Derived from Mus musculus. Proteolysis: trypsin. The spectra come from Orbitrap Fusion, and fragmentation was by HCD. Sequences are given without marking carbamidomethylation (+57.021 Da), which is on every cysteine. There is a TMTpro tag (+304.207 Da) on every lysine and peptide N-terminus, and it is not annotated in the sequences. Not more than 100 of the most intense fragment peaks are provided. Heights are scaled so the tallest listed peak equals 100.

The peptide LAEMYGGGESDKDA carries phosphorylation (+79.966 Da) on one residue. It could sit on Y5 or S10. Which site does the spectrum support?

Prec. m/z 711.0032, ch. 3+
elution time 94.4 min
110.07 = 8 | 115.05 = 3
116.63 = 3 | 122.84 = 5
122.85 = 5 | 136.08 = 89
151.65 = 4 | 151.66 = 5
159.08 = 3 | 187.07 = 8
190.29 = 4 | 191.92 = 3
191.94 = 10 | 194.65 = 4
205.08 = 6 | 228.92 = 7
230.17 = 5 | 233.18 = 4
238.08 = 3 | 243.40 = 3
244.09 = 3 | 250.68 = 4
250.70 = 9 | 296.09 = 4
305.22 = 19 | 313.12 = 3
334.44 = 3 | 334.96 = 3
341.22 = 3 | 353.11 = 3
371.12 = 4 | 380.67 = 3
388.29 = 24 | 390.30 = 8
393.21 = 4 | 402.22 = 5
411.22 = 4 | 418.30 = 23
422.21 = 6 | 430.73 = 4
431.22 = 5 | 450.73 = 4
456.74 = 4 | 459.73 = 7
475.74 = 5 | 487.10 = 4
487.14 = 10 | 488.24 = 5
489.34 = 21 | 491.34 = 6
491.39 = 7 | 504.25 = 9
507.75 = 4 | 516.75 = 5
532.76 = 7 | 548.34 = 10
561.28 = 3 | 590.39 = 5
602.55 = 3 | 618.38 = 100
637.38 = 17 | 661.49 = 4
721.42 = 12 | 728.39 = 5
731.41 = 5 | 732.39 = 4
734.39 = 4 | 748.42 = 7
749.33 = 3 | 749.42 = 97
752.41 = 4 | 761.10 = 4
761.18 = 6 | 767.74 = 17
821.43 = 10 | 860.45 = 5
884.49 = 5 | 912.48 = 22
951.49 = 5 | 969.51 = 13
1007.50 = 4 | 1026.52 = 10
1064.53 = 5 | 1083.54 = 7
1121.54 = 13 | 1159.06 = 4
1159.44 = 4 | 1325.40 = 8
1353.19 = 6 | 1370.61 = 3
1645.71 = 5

The residue carrying it is S10: LAEMYGGGES[Phospho]DKDA. Placement on S10 fits b5 at 912.48, b6 at 969.51 and b7 at 1026.52; placement on Y5 does not.

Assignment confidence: very high
Fragment ions: 618.38 = b3, 749.42 = b4, 136.08 = Y immonium, 418.30 = b1, 912.48 = b5, 489.34 = b2, 305.22 = whole tag, 637.38 = y3, 1121.54 = y9-H3PO4, 969.51 = b6, 721.42 = a4, 821.43 = y5-H3PO4, 1026.52 = b7, 548.34 = internal DK, 504.25 = y7-H3PO4++, 390.30 = a1, 187.07 = y2-H2O, 1083.54 = b8, 532.76 = y8-H3PO4++, 205.08 = y2, 884.49 = a5, 475.74 = y6-H3PO4++, 951.49 = b6-H2O, 590.39 = a3, 731.41 = b4-H2O, 411.22 = y5-H3PO4++, 752.41 = y4, 1007.50 = y7-H3PO4, 561.28 = y9-H3PO4++, 244.09 = internal GGE, 115.05 = internal GG